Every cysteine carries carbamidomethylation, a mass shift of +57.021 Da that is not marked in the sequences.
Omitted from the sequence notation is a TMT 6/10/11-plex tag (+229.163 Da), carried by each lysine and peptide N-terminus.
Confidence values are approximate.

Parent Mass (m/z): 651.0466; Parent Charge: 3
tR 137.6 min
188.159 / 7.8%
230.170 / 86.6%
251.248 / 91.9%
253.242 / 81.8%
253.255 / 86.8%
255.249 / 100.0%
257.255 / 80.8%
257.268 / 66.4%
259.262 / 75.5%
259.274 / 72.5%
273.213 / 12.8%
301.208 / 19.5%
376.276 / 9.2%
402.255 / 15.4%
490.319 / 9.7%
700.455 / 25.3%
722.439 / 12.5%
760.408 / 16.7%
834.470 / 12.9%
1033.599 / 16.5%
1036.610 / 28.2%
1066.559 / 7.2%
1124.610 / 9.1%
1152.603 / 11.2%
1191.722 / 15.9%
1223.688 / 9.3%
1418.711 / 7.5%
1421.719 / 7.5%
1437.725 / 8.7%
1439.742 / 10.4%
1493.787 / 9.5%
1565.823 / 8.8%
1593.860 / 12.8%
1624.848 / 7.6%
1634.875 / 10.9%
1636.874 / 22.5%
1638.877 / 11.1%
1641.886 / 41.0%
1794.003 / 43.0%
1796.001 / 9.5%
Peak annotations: -
Top candidate: unidentified
Measured neutral mass: 1950.118 Da

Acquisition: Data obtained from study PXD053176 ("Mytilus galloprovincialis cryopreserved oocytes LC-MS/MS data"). Source species: Mytilus galloprovincialis. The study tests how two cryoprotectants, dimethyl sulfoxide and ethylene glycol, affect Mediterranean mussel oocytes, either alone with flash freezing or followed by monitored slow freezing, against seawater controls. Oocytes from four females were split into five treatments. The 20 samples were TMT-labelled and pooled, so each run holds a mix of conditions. Enzyme: trypsin. Instrument used: LTQ Orbitrap Elite.